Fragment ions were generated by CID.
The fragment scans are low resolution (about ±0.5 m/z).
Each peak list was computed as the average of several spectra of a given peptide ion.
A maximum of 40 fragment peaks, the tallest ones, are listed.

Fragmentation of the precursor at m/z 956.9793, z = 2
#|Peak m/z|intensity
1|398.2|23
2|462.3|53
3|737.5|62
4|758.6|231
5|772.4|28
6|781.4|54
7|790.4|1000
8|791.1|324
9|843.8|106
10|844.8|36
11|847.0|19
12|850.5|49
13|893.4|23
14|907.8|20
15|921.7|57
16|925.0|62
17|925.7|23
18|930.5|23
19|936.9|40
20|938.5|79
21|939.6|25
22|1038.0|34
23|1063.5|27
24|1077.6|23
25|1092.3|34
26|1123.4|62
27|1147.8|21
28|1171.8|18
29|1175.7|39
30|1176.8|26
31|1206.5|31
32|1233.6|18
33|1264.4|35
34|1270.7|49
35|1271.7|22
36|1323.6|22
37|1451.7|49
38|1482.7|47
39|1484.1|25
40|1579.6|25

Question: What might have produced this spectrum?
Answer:
- YGLPPDFSSVIFQPM(ox)AK, probability 0.99

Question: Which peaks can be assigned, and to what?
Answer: y4 at 462.3, y6 at 737.5, y7 at 850.5, y11 at 1270.7, y13 at 1482.7, b7 at 790.4, b10 at 1063.5, b12 at 1323.6, b13 at 1451.7, y14-H2O(2+) at 781.4, b7-H2O at 772.4, y11 isotope at 1271.7

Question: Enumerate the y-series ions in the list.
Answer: y4, y6, y7, y11 and y13.

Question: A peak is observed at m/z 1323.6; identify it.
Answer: mz=1323.6; ion=b12; description=the first 12 residues (YGLPPDFSSVIF), charge 1+

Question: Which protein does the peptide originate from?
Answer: V-type proton ATPase subunit C (vma5, Q9HDW6), residues 315 to 331.

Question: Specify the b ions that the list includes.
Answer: b7, b10, b12 and b13.